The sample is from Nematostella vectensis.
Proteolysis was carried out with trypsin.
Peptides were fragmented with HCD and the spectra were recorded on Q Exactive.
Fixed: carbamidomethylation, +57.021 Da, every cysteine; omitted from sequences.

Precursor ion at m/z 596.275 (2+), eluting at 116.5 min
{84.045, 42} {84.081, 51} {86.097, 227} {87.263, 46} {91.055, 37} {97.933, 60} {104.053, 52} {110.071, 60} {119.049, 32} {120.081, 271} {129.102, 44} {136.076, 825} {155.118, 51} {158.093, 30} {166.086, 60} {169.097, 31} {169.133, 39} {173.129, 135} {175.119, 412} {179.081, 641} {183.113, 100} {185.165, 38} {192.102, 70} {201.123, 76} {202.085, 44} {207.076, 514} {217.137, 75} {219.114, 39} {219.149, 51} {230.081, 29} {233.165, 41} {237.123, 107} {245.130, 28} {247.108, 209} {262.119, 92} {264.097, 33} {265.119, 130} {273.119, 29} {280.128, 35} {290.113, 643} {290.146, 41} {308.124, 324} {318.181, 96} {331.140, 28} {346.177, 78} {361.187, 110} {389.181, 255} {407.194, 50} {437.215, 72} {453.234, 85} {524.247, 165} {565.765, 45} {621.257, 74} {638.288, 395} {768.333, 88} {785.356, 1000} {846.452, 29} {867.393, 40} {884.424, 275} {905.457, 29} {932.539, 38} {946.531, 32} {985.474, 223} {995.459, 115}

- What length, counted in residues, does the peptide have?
  Residues: 9.

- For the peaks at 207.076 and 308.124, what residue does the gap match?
  The peaks are 101.048 apart, matching threonine (T) with residue mass 101.048.

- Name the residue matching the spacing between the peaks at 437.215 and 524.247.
  gap=87.032; residue=serine (S); residue mass=87.032

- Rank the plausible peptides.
  [Carbamyl]-YTVFNSFDR
P(correct): 0.90

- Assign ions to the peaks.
  - y1, 175.12
- y2, 290.15
- y3, 437.22
- y4, 524.25
- y5, 638.29
- y6, 785.36
- y7, 884.42
- y8, 985.47
- b1, 207.08
- b2, 308.12
- b3, 407.19
- y1-17, 158.09
- y2-17, 273.12
- y5-17, 621.26
- y6-17, 768.33
- y7-17, 867.39
- b2-18, 290.11
- b3-18, 389.18
- a1, 179.08
- a2, 280.13
- int. TV-28, 173.13
- int. TV-18, 183.11
- int. TV, 201.12
- int. FN, 262.12
- int. VFN, 361.19
- Imm-F, 120.08
- Imm-Y, 136.08

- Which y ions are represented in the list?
  y1, y2, y3, y4, y5, y6, y7 and y8.

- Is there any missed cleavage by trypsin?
  Zero.

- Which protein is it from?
  Cadherin domain-containing protein (NEMVEDRAFT_v1g207195, A7S5P0), residues 47 to 55; it is shared, with other genes numbering 6.

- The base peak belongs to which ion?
  What appears at m/z 785.356 is y6, namely the last 6 residues (FNSFDR), charge 1+.